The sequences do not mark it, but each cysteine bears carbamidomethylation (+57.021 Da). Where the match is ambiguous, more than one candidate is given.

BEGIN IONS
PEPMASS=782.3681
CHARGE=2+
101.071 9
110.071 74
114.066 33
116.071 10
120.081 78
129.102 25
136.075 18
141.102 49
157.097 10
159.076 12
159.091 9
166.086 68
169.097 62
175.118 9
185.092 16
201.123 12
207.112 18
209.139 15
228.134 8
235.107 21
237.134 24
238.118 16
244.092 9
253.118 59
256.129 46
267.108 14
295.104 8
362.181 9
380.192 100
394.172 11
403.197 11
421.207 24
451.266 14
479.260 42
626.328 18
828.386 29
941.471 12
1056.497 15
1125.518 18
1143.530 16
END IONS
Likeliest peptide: IEHVFSDLDSPASF
Certainty: 0.99
Mods: none
Explained intensity: 83%
Bonds covered: 9 of 13
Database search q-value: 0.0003
From protein: Corticosteroid-binding globulin (Serpina6, P31211)
Species: Rattus norvegicus
Observed mass: 1562.722 Da
Specificity: one end was not made by the enzyme
Fragment annotation: 110.071: immonium H | 120.081: immonium F | 141.102: PA-CO internal | 157.097: SP-CO internal | 159.076: AS internal | 166.086: y1 | 169.097: PA internal | 185.092: SP internal | 209.139: HV-CO internal | 235.107: y2-H2O | 237.134: HV internal | 238.118: SPA-H2O internal | 253.118: y2 | 256.129: SPA internal | 267.108: EH internal | 362.181: b3-H2O | 380.192: b3 | 403.197: y4-H2O | 421.207: y4 | 451.266: a4 | 479.260: b4 | 626.328: b5 | 828.386: b7 | 941.471: b8 | 1056.497: b9 | 1125.518: b10-H2O | 1143.530: b10

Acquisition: Sample: Rattus norvegicus. Experimental condition: method: nanoLC-MS/MS, data-dependent acquisition, label-free. The proteins were cleaved with trypsin.